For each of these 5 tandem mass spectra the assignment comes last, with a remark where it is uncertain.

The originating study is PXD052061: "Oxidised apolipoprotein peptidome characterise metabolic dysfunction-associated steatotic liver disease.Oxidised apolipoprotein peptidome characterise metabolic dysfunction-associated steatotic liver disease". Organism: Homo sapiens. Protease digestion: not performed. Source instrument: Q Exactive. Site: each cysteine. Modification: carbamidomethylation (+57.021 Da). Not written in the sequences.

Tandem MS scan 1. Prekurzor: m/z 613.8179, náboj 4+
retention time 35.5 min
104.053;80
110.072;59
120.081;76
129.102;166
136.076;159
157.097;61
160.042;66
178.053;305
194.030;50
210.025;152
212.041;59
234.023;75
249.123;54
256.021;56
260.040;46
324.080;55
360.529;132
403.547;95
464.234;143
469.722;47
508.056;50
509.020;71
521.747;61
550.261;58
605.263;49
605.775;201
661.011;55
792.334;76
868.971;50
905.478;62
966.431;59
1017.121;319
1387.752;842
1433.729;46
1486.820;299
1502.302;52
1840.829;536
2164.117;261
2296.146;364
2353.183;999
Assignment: VGMGQKDSYVGDEAQSKRGILTL
Match confidence: 60%
Assigned peaks:
104.053;80 <M immonium>
110.072;59 <unknown>
120.081;76 <unknown>
129.102;166 <a2>
136.076;159 <Y immonium>
157.097;61 <b2>
160.042;66 <unknown>
178.053;305 <unknown>
194.030;50 <unknown>
210.025;152 <unknown>
212.041;59 <unknown>
234.023;75 <unknown>
249.123;54 <unknown>
256.021;56 <unknown>
260.040;46 <unknown>
324.080;55 <unknown>
360.529;132 <unknown>
403.547;95 <unknown>
464.234;143 <unknown>
469.722;47 <unknown>
508.056;50 <unknown>
509.020;71 <unknown>
521.747;61 <unknown>
550.261;58 <unknown>
605.263;49 <unknown>
605.775;201 <unknown>
661.011;55 <unknown>
792.334;76 <unknown>
868.971;50 <y16^2>
905.478;62 <unknown>
966.431;59 <b9>
1017.121;319 <unknown>
1387.752;842 <y13>
1433.729;46 <unknown>
1486.820;299 <y14>
1502.302;52 <unknown>
1840.829;536 <unknown>
2164.117;261 <unknown>
2296.146;364 <y21>
2353.183;999 <y22>

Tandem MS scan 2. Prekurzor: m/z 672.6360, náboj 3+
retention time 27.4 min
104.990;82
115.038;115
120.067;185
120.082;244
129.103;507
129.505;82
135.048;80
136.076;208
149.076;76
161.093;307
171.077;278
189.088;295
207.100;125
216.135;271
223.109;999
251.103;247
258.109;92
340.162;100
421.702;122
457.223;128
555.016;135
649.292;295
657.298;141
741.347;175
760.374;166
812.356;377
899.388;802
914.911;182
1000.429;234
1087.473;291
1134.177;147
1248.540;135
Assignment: SYSKQFTSSTSYNRGDST
Match confidence: 99%
PTMs: none | Backbone bonds with an ion: 10 of 17 | Taxon: Homo sapiens
Assigned peaks:
104.990;82 <unknown>
115.038;115 <unknown>
120.067;185 <y1>
120.082;244 <F immonium>
129.103;507 <unknown>
129.505;82 <unknown>
135.048;80 <unknown>
136.076;208 <Y immonium>
149.076;76 <unknown>
161.093;307 <unknown>
171.077;278 <unknown>
189.088;295 <y2-H2O>
207.100;125 <y2>
216.135;271 <internal SK>
223.109;999 <a2>
251.103;247 <b2>
258.109;92 <unknown>
340.162;100 <unknown>
421.702;122 <b7^2>
457.223;128 <unknown>
555.016;135 <unknown>
649.292;295 <y6>
657.298;141 <unknown>
741.347;175 <b6>
760.374;166 <unknown>
812.356;377 <y7>
899.388;802 <y8>
914.911;182 <unknown>
1000.429;234 <y9>
1087.473;291 <y10>
1134.177;147 <unknown>
1248.540;135 <unknown>

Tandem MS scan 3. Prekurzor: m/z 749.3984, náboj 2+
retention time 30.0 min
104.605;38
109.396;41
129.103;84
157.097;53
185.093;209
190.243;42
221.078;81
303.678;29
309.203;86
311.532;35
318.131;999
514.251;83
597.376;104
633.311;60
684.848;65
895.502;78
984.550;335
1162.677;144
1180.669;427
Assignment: KVQAAVGTSAAPVPSD
Match confidence: 90%
PTMs: none | Backbone bonds with an ion: 4 of 15 | Taxon: Homo sapiens
Assigned peaks:
104.605;38 <unknown>
109.396;41 <unknown>
129.103;84 <internal VG-CO>
157.097;53 <internal VG>
185.093;209 <internal PS>
190.243;42 <unknown>
221.078;81 <y2>
303.678;29 <unknown>
309.203;86 <unknown>
311.532;35 <unknown>
318.131;999 <y3>
514.251;83 <y5>
597.376;104 <b6>
633.311;60 <unknown>
684.848;65 <unknown>
895.502;78 <b10-H2O>
984.550;335 <b11>
1162.677;144 <b13-H2O>
1180.669;427 <b13>

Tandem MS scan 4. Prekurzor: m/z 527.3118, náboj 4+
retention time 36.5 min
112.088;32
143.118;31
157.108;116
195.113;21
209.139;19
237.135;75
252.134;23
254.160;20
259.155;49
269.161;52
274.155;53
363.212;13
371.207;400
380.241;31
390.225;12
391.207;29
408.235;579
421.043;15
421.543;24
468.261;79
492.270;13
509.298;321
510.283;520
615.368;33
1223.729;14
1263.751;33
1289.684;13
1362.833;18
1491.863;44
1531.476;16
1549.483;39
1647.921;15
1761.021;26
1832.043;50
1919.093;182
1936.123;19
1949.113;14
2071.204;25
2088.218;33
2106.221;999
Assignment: GLSAIRERLGPLVEQGRVR
Match confidence: 90%
PTMs: none | Backbone bonds with an ion: 5 of 18 | Taxon: Homo sapiens
Assigned peaks:
112.088;32 <R-NH3 immonium>
143.118;31 <a2>
157.108;116 <y1-H2O>
195.113;21 <unknown>
209.139;19 <unknown>
237.135;75 <unknown>
252.134;23 <unknown>
254.160;20 <unknown>
259.155;49 <unknown>
269.161;52 <unknown>
274.155;53 <unknown>
363.212;13 <unknown>
371.207;400 <unknown>
380.241;31 <unknown>
390.225;12 <unknown>
391.207;29 <unknown>
408.235;579 <unknown>
421.043;15 <unknown>
421.543;24 <unknown>
468.261;79 <unknown>
492.270;13 <unknown>
509.298;321 <unknown>
510.283;520 <unknown>
615.368;33 <y5>
1223.729;14 <y11>
1263.751;33 <b12>
1289.684;13 <unknown>
1362.833;18 <b13>
1491.863;44 <b14>
1531.476;16 <unknown>
1549.483;39 <unknown>
1647.921;15 <unknown>
1761.021;26 <y15-NH3>
1832.043;50 <y16-NH3>
1919.093;182 <y17-NH3>
1936.123;19 <y17>
1949.113;14 <unknown>
2071.204;25 <unknown>
2088.218;33 <unknown>
2106.221;999 <p>

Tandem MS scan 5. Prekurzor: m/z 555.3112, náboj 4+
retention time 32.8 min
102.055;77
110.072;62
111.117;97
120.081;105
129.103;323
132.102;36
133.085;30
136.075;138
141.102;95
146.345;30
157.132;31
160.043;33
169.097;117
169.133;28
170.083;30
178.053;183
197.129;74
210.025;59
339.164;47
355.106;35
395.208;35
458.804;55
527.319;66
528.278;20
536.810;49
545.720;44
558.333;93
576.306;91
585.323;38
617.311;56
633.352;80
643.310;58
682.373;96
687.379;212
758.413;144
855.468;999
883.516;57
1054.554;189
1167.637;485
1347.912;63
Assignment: SAKPTKPAASDLPVPAEGVRNI
Match confidence: 90%
PTMs: none | Backbone bonds with an ion: 7 of 21 | Taxon: Homo sapiens
Assigned peaks:
102.055;77 <E immonium>
110.072;62 <unknown>
111.117;97 <unknown>
120.081;105 <unknown>
129.103;323 <unknown>
132.102;36 <y1>
133.085;30 <unknown>
136.075;138 <unknown>
141.102;95 <internal PA-CO>
146.345;30 <unknown>
157.132;31 <unknown>
160.043;33 <unknown>
169.097;117 <internal PA>
169.133;28 <internal PV-CO>
170.083;30 <unknown>
178.053;183 <unknown>
197.129;74 <internal PV>
210.025;59 <unknown>
339.164;47 <unknown>
355.106;35 <unknown>
395.208;35 <unknown>
458.804;55 <unknown>
527.319;66 <unknown>
528.278;20 <unknown>
536.810;49 <unknown>
545.720;44 <unknown>
558.333;93 <y5>
576.306;91 <unknown>
585.323;38 <unknown>
617.311;56 <unknown>
633.352;80 <unknown>
643.310;58 <unknown>
682.373;96 <b14^2>
687.379;212 <y6>
758.413;144 <y7>
855.468;999 <y8>
883.516;57 <unknown>
1054.554;189 <b11>
1167.637;485 <b12>
1347.912;63 <unknown>